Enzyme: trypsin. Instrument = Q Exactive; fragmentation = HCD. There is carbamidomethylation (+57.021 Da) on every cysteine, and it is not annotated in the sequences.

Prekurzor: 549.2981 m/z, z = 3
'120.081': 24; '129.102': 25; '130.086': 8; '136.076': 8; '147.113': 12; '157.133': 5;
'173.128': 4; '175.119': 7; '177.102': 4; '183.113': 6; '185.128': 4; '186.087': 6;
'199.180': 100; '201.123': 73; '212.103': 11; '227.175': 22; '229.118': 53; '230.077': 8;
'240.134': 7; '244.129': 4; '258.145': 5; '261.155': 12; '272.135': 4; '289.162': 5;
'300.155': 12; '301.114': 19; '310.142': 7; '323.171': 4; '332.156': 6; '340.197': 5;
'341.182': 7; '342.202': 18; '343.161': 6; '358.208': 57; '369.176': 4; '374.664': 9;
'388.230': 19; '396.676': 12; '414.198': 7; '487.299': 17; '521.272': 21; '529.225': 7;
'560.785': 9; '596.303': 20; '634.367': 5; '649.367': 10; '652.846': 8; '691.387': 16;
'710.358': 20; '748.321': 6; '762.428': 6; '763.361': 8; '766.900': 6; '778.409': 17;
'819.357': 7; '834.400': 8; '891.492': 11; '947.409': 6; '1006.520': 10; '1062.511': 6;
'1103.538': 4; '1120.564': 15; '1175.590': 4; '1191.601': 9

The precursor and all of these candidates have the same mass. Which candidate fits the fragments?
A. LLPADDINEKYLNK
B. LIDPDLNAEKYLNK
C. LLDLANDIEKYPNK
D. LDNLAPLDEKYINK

Candidate C, LLDLANDIEKYPNK. Compare the matched b and y ions: 5 for A, 7 for B, 17 for C and 5 for D.

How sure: 0.99
Matched peaks: a2+ = 199.18; int(LD-CO) = 201.12; y3+ = 358.21; int(LD) = 229.12; y1-H2O+ = 129.10; b2+ = 227.18; y4+ = 521.27; y12++ = 710.36; y10++ = 596.30; int(AND) = 301.11; b3+ = 342.20; y6+ = 778.41; y9+ = 1120.56; int(DLA) = 300.16; y1+ = 147.11; y2+ = 261.16; int(PN) = 212.10; y7+ = 891.49; y8+ = 1006.52; y5+ = 649.37; y10+ = 1191.60; y9++ = 560.79; y11++ = 652.85; imm Y = 136.08; int(ND) = 230.08; y1-NH3+ = 130.09; int(DLAN) = 414.20; y3-NH3+ = 341.18; int(EK-H2O) = 240.13; int(AN) = 186.09; int(NDI) = 343.16; y13++ = 766.90; y3-H2O+ = 340.20; int(EK) = 258.15; int(LA-CO) = 157.13; int(LA) = 185.13; y2-NH3+ = 244.13; y9-NH3+ = 1103.54